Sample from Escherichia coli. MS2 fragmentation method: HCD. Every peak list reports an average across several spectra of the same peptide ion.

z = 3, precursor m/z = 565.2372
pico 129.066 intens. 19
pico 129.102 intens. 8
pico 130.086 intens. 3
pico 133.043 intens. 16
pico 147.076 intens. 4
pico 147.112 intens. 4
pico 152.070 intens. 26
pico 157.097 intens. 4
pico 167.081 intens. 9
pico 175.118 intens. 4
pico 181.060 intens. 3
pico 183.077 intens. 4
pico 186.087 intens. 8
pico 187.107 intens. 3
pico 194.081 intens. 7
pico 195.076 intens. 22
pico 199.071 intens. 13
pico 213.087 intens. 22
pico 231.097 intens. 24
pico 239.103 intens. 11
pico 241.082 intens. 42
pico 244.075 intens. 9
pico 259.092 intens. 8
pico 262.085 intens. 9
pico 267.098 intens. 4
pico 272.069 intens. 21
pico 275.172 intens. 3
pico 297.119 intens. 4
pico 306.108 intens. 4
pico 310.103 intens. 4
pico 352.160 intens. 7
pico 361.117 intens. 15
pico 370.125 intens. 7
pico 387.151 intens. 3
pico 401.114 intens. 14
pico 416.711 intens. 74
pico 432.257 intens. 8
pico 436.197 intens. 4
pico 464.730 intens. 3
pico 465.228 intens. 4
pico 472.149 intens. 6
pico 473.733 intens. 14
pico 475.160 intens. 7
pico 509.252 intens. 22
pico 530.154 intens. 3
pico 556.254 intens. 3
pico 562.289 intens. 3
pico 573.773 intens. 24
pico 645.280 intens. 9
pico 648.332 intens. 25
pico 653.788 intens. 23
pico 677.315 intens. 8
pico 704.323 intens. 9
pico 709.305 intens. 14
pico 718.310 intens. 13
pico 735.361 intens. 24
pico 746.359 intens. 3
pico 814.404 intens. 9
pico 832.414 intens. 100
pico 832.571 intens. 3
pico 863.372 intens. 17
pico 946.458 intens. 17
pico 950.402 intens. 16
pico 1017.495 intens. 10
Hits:
1. EEEC(+57.02)EANPSTDREK: very strong
Mods: carbamidomethylation on C4 | Elemental formula: C65H104N20O31S | Protein: Carbamoyl phosphate synthase large chain (carB, P00968) | Position in protein: 548-561 | Taxon: Escherichia coli | Residues whose order the peaks leave open: T10-D11, R12-E13
Interpreted peaks:
147.112	y1
432.257	y3
648.332	y5
735.361	y6
832.414	y7
416.711	y7 2+
946.458	y8
473.733	y8 2+
1017.495	y9
509.252	y9 2+
573.773	y10 2+
653.788	y11 2+
436.197	y11 3+
718.310	y12 2+
259.092	b2
129.102	y1-H2O
130.086	y1-NH3
814.404	y7-H2O
464.730	y8-H2O 2+
645.280	y11-NH3 2+
709.305	y12-H2O 2+
241.082	b2-H2O
370.125	b3-H2O
530.154	b4-H2O
231.097	a2
186.087	int(AN)
361.117	int(C(+57.02)EA)
475.160	int(C(+57.02)EAN)
133.043	imm(C(cam))
465.228	y8-H2O 2+ iso1